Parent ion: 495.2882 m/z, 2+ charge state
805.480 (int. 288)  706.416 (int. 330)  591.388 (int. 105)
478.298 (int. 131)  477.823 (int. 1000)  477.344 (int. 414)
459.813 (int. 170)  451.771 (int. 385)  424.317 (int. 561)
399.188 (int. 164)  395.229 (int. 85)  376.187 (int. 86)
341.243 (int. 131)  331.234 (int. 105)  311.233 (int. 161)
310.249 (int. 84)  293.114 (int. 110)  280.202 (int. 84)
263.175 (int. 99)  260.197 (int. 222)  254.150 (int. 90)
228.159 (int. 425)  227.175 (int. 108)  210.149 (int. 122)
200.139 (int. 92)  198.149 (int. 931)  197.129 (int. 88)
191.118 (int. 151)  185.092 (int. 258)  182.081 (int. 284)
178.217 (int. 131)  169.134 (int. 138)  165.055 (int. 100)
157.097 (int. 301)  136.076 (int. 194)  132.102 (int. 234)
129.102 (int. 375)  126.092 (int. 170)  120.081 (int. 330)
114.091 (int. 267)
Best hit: SPVDIFAKI [99%]
PTMs: none
Elemental formula: C47H76N10O13
Observed mass: 988.562 Da
Order not fixed by the main ion series: none
Peaks accounted for: y1-H2O+ at 114.091 | imm. F at 120.081 | y1+ at 132.102 | a2+ at 157.097 | b2+ at 185.092 | y2+ at 260.197 | y3+ at 331.234 | internal-DIF at 376.187 | b4+ at 399.188 | y8++ at 451.771 | y4+ at 478.298 | y5+ at 591.388 | y6+ at 706.416 | y7+ at 805.480

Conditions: Organism: Homo sapiens. Sample conditions: extract: HLA-I bound peptides (immunoprecipitation). Protease digestion: not performed. How were the spectra acquired? On Orbitrap Fusion Lumos, using HCD.